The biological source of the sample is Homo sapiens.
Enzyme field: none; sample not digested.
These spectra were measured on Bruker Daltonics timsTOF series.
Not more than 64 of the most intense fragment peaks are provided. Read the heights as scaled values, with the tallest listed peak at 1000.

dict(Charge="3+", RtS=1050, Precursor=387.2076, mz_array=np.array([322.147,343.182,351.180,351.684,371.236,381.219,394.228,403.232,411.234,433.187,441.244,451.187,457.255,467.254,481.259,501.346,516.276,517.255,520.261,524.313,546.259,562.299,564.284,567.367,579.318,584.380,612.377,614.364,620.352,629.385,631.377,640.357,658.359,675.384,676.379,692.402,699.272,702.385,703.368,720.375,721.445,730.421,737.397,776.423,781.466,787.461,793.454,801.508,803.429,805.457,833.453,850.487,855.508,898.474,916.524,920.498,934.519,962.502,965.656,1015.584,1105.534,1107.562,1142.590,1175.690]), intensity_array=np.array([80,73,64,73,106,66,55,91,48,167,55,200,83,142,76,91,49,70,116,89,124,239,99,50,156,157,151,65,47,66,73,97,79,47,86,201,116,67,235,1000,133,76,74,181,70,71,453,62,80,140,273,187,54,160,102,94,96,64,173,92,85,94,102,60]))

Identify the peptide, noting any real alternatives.
#1 QTHTIRIQY, 99%

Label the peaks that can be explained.
371.236 internal TIR; 451.187 b4-NH3; 457.255 y7-NH3²⁺; 481.259 b8-NH3²⁺; 516.276 y8²⁺; 562.299 y4-NH3; 564.284 b5-NH3; 579.318 y4; 675.384 y5-NH3; 692.402 y5; 720.375 b6-NH3; 737.397 b6; 776.423 y6-NH3; 793.454 y6; 833.453 b7-NH3; 850.487 b7

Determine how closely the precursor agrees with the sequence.
We calculate m/z 387.2121, so the error is -11.7 ppm.

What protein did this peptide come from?
Proteoglycan 4 (PRG4, Q92954), residues 1312 to 1320.